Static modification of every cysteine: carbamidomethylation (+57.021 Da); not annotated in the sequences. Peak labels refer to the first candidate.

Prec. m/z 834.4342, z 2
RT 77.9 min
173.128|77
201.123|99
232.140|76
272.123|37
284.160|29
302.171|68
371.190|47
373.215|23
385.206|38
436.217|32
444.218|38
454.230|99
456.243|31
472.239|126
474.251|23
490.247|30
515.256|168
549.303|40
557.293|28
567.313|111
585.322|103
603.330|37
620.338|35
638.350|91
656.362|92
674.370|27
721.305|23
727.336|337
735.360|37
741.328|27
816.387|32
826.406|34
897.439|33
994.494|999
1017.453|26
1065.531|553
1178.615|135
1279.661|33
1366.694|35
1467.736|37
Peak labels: 173.13 a2, 201.12 b2, 232.14 y2, 284.16 b3-H2O, 302.17 b3, 371.19 b4-H2O, 444.22 y4, 472.24 b5-H2O, 490.25 b5, 515.26 y5, 585.32 b6-H2O, 603.33 b6, 656.36 b7-H2O, 674.37 b7, 727.34 y7, 826.41 y8, 897.44 y9, 994.49 y10, 1065.53 y11, 1178.62 y12, 1279.66 y13, 1366.69 y14, 1467.74 y15
Top hit: TVTSTIAPAVPDAPDGR, 0.99
PTMs: none
Theoretical neutral mass: 1666.8526 Da
Intensity explained: 81%
Bonds covered: 12 of 16
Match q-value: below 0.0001
Precursor neutral mass: 1666.854 Da
Order not shown by the fragments: T1-V2, P11-D12, P14-D15, G16-R17

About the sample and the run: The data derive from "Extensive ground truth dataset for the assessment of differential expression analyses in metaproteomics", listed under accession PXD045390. The digestion used trypsin. These are HCD spectra acquired on Orbitrap Exploris 480.